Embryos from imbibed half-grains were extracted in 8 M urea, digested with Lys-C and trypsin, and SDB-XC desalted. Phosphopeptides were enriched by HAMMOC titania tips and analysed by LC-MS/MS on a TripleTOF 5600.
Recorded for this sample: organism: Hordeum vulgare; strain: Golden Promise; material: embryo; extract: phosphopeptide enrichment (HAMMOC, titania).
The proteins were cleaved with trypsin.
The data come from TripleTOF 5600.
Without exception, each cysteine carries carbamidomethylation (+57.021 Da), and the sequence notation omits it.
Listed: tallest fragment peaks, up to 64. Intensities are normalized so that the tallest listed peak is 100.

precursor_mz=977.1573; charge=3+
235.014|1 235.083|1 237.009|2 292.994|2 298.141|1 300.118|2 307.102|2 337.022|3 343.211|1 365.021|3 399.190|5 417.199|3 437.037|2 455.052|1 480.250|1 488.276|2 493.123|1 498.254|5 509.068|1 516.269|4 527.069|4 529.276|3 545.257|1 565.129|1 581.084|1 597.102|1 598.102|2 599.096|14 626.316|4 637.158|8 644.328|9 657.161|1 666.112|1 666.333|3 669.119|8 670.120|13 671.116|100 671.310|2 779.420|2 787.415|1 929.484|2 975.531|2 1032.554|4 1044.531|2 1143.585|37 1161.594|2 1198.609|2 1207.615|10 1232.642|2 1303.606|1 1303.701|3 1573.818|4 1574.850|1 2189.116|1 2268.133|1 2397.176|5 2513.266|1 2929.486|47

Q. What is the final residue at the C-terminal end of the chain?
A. It is arginine (R).

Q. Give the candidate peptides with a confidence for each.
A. VSETVQPTTEGNIGGGVAAEGPVLHGEAPR (confidence 99%)

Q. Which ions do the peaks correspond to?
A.
prec: 2929.486
y24 2+: 1143.585
y25 2+: 1207.615
b6: 644.328
b4-H2O: 399.190
b5-H2O: 498.254
y25-NH3: 2397.176
y17: 1573.818
y10: 1032.554
b5: 516.269
b6-H2O: 626.316
b4: 417.199
y6: 666.333
y5: 529.276
y13: 1303.701
y25-H2O 2+: 1198.609
y22 2+: 1044.531
y20 2+: 929.484
y9: 975.531
y12: 1232.642
y7: 779.420
y11: 1161.594
y9 2+: 488.276
y26: 2513.266
b3-H2O: 298.141
y3: 343.211
y17 2+: 787.415
y23: 2189.116
y24-H2O: 2268.133

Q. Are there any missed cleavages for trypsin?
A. Missed cleavages: none.